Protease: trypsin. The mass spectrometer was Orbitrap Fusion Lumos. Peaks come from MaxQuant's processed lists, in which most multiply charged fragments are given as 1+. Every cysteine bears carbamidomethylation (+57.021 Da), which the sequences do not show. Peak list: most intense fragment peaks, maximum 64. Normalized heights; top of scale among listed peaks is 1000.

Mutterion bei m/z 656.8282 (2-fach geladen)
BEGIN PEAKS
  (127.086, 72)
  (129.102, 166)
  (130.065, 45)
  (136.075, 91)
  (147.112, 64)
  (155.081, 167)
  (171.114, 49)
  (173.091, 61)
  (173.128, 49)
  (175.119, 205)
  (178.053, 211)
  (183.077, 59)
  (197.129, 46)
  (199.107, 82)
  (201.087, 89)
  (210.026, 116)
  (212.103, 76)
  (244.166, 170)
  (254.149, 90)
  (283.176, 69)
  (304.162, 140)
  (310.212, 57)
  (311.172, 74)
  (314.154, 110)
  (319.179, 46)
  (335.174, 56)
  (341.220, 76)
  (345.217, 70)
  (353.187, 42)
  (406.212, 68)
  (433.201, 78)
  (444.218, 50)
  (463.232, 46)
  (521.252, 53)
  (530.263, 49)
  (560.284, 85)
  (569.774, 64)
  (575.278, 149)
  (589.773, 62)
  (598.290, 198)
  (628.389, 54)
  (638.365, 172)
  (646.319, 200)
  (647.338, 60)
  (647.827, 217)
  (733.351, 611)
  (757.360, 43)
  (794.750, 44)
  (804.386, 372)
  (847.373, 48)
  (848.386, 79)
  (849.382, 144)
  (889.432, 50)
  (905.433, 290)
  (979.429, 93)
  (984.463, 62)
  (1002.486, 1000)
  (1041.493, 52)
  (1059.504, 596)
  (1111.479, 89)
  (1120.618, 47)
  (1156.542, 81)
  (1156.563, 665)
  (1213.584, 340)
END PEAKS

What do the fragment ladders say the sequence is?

The precursor m/z of 656.8282 at charge 2+ translates to a neutral mass of 1311.642 Da.

The y series goes from the C-terminus, and its starting value is water plus a proton (19.018):
y1 175.119: +156.101 = R
y2 304.162: +129.043 = E
y3 433.201: +129.039 = E
y5 575.278: +142.077 = possibly A + A
y6 646.319: +71.041 = A
y7 733.351: +87.032 = S
y8 804.386: +71.035 = A
y9 905.433: +101.047 = T
y10 1002.486: +97.053 = P
y11 1059.504: +57.018 = G
y12 1156.563: +97.059 = P
y13 1213.584: +57.021 = G
Remaining mass between the last y ion and MH+: 99.07 = V

b ladder (N-terminus first), start = proton (1.007):
b? 254.149: +253.142 = a gap, perhaps P + R
b? 311.172: +57.023 = G

Partial sequence: VGPGPTASA{142.077}EER.

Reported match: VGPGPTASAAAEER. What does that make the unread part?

142.077 = AA (calculated 142.074)
The peptide's calculated mass is 1311.642 Da.

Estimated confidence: 99%
Peak assignments:
- 127.086: int. GP-CO
- 129.102: a2
- 155.081: int. GP
- 171.114: int. PT-CO
- 173.091: int. TA
- 175.119: y1
- 183.077: int. AE-H2O
- 199.107: int. PT
- 201.087: int. AE
- 212.103: int. GPG
- 254.149: b3
- 283.176: a4
- 304.162: y2
- 311.172: b4
- 433.201: y3
- 444.218: y9-H2O(2+)
- 521.252: y11-H2O(2+)
- 530.263: y11(2+)
- 569.774: y12-H2O(2+)
- 575.278: y5
- 598.290: y13-H2O(2+)
- 646.319: y6
- 647.827: precursor-H2O(2+)
- 733.351: y7
- 804.386: y8
- 905.433: y9
- 984.463: y10-H2O
- 1002.486: y10
- 1041.493: y11-H2O
- 1059.504: y11
- 1156.563: y12
- 1213.584: y13